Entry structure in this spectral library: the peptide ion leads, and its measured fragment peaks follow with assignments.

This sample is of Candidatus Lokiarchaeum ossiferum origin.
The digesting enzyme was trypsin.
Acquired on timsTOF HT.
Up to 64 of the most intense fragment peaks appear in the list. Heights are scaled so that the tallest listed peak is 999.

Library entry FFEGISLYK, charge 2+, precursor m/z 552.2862
196.114 23
259.159 30
267.147 322 a2
295.138 29
310.168 42
334.132 23
343.236 30
351.172 23
367.150 54
369.176 27
412.198 29
417.201 27
420.219 22
423.257 33 y3
424.270 35
446.753 32
455.267 24
456.237 29
464.252 26
478.761 68 y8^2+
482.206 41
482.258 42
492.281 22 y4-H2O
510.291 154 y4
518.311 28
526.760 40
526.772 24
532.272 24
534.266 23
544.306 30
550.251 22
550.281 28
575.797 67
575.807 27
578.286 38
602.321 24
616.826 27
619.286 24
623.378 51 y5
624.830 35
625.830 51
626.634 29
631.394 39
663.318 32 b6-H2O
665.331 24
670.898 31
676.823 39
680.394 573 y6
680.422 38
681.385 50
700.337 28
773.330 26
782.408 37
791.429 39 y7-H2O
791.439 25
792.430 79
792.442 29
809.439 999 y7
810.413 25
810.472 31
848.396 28
920.472 31
956.510 398 y8
957.551 22
How sure: 0.90

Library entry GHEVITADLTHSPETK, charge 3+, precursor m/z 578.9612
195.086 152 b2
248.148 197
324.121 154
324.132 172 b3
325.133 192
349.675 145 y6^2+
400.199 235 y7^2+
423.198 598 b4
426.243 165
433.173 157
474.258 598 y4
475.252 149
505.755 173
509.230 188
513.763 160
516.222 154
522.267 160
530.677 215
536.282 999 b5
542.919 155
549.773 152 y10^2+
550.285 160
552.241 157
559.959 233
561.286 909 y5
561.951 186
567.279 355
567.616 565
568.323 150
572.953 318 parent-H2O^3+
572.965 154
575.332 205
600.274 191
600.302 292 y11^2+
601.297 181
631.308 222 b12^2+
637.324 225 b6
639.678 165
646.824 163
657.352 342
688.859 152
698.343 342 y6
698.355 450
699.331 156
706.377 562 y13^2+
706.851 208
706.884 585 y13^2+ isotope
744.859 158
745.366 253
763.396 159
770.900 313 y14^2+
799.395 874 y7
823.392 712 b8
825.394 228
851.403 178
871.371 229
912.476 362 y8
928.375 482
928.392 184
936.476 294 b9
1027.509 268 y9
1199.581 252 y11
1200.586 253 y11 isotope
1200.602 195
How sure: 0.99

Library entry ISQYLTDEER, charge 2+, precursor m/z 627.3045
216.096 60 internal-SQ
264.132 49
264.139 46
311.169 153 b3-H2O
334.141 60
360.194 74
378.194 46
379.156 59
381.682 118 y6^2+
400.188 67
413.205 63
434.199 62
435.190 54
447.240 51
469.705 103
470.238 106
492.243 94 b4
493.217 56
509.243 76
518.237 68 y8-H2O^2+
518.742 180 y8-NH3^2+
518.753 158
522.269 90
527.742 93
527.748 70
548.221 90
548.231 98 y4
559.800 76
562.237 89
573.277 75
593.283 64
595.232 52
595.798 67
608.810 58
609.841 57
612.950 63
613.831 81
617.792 57
618.355 75
618.409 46
619.279 92
649.273 999 y5
649.291 68
654.290 89
655.381 44
722.278 57
723.316 58
737.328 56
762.359 843 y6
800.465 64
837.354 45
908.408 54 y7-NH3
925.429 621 y7
926.389 57
1036.448 103
1036.467 57 y8-NH3
1053.495 157 y8
1054.485 80
1122.479 77
1124.502 44
1126.827 52
1140.514 87 y9
1140.547 83
1141.516 240
How sure: 0.99